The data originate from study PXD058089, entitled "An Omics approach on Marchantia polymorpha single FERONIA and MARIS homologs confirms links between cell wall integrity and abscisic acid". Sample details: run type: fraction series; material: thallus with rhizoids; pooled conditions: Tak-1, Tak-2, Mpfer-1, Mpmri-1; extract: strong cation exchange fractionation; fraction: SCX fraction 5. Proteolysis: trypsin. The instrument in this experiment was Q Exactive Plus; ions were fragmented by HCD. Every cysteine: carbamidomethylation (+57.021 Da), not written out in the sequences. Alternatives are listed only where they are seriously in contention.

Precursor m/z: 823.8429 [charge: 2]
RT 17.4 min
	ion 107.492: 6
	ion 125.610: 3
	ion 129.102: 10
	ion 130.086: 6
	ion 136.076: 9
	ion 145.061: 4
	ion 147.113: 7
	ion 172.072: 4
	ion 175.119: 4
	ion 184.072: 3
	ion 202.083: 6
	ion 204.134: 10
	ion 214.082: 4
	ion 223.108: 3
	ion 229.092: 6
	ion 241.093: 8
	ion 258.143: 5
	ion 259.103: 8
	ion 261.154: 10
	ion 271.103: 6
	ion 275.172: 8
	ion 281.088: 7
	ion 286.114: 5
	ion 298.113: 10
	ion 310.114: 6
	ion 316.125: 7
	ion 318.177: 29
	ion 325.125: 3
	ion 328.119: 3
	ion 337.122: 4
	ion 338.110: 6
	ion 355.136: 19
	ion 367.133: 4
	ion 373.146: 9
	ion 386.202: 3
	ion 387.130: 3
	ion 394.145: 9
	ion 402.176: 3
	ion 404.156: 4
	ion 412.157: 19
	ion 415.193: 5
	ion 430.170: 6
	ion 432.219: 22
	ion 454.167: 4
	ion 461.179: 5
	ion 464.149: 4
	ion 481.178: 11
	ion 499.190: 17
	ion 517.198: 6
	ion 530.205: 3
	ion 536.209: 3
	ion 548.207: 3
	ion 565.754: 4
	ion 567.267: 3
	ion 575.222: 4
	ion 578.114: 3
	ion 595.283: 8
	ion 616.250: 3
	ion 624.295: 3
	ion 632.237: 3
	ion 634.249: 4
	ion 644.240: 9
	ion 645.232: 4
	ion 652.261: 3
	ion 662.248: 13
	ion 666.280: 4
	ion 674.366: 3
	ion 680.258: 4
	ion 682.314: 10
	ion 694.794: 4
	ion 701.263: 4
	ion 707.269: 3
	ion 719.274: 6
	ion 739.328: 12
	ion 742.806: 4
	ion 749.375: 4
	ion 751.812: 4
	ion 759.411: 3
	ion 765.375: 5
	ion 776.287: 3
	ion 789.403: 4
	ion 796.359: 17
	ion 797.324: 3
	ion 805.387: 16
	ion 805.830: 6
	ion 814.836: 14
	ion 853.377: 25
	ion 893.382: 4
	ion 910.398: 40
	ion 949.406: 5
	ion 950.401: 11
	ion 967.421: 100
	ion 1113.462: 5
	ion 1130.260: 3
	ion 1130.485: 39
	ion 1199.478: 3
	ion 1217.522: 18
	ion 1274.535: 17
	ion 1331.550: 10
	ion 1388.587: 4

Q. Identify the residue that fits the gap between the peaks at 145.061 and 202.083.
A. Spacing 57.022 -> glycine (G), residue mass 57.021.

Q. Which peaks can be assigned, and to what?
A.
- 967.42: y12
- 910.40: y11
- 1130.49: y13
- 318.18: y4
- 853.38: y10
- 432.22: y5
- 412.16: b7-H2O
- 355.14: b6-H2O
- 1217.52: y14
- 796.36: y9
- 499.19: b8-H2O
- 1274.54: y15
- 814.84: parent-H2O(2+)
- 662.25: b9-H2O
- 739.33: y8
- 950.40: y12-NH3
- 261.15: y3
- 129.10: y1-H2O
- 204.13: y2
- 1331.55: y16
- 682.31: y7
- 298.11: b5-H2O
- 136.08: immonium Y
- 373.15: b6
- 595.28: y6
- 241.09: b4-H2O
- 259.10: b4
- 147.11: y1
- 316.13: b5
- 229.09: internal NGG
- 517.20: b8
- 719.27: b10-H2O
- 430.17: b7
- 202.08: b3
- 130.09: y1-NH3
- 286.11: internal NGGG
- 949.41: y12-H2O
- 1113.46: y13-NH3
- 415.19: y5-NH3
- 666.28: y16(2+)
- 751.81: y19(2+)
- 680.26: b9
- 172.07: internal NG
- 145.06: b2
- 893.38: y11-NH3
- 694.79: y17(2+)
- 742.81: y19-H2O(2+)
- 1388.59: y17
- 776.29: b11-H2O
- 184.07: b3-H2O
- 402.18: a7

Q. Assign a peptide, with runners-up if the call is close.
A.
- SGGGGGGSYGGGGGSYNGGGK, probability 99%